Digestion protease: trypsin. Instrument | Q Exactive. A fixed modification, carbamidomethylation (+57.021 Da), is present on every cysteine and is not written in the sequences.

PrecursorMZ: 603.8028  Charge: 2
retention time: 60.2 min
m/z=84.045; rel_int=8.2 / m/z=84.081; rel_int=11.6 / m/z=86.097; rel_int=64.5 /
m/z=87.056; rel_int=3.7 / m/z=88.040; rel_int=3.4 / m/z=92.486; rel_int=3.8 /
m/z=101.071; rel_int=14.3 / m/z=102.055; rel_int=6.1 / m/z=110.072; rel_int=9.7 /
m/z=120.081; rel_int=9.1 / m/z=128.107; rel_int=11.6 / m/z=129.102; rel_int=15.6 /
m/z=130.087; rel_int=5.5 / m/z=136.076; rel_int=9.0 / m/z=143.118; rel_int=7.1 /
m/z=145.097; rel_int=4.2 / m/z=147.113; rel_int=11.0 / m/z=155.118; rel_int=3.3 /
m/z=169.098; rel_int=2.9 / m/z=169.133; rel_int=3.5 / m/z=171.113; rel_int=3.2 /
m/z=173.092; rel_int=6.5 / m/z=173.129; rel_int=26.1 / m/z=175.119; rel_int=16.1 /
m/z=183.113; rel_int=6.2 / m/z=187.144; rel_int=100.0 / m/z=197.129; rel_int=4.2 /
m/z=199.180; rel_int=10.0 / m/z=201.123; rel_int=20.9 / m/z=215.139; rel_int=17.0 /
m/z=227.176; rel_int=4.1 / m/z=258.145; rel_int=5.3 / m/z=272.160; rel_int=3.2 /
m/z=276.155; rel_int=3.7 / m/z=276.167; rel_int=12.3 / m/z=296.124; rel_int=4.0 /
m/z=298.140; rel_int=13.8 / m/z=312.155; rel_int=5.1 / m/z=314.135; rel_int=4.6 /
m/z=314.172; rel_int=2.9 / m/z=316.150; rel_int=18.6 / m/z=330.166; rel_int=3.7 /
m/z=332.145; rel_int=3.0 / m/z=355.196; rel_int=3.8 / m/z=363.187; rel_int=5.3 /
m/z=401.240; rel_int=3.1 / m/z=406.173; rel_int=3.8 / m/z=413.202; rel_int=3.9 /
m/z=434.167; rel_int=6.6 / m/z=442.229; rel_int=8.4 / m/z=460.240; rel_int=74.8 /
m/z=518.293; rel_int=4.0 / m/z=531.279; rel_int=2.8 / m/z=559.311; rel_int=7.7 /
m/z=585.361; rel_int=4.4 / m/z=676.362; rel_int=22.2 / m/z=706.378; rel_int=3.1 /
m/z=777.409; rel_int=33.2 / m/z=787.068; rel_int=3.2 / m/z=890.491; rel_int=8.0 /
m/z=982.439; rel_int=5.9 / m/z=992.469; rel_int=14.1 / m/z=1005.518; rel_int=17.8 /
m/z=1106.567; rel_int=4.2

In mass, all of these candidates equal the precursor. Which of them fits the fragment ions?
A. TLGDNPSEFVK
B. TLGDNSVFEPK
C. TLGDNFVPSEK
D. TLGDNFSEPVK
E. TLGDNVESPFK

C.

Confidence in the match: 0.99
Ion assignments:
a2: 187.144
y4: 460.240
immonium L/I: 86.097
b2: 215.139
y1-H2O: 129.102
y9: 992.469
immonium K-NH3: 84.081
y1: 147.113
immonium F: 120.081
y4-H2O: 442.229
immonium E-H2O: 84.045
y5: 559.311
internal LG-CO: 143.118
internal GDNF: 434.167
immonium E: 102.055
y1-NH3: 130.087
y2-H2O: 258.145
y3: 363.187
internal PSE: 314.135
b2-H2O: 197.129
internal PSE-H2O: 296.124
internal VPSE: 413.202
immonium N: 87.056
y2: 276.155
immonium D: 88.040
internal LG: 171.113
b3: 272.160
y6: 706.378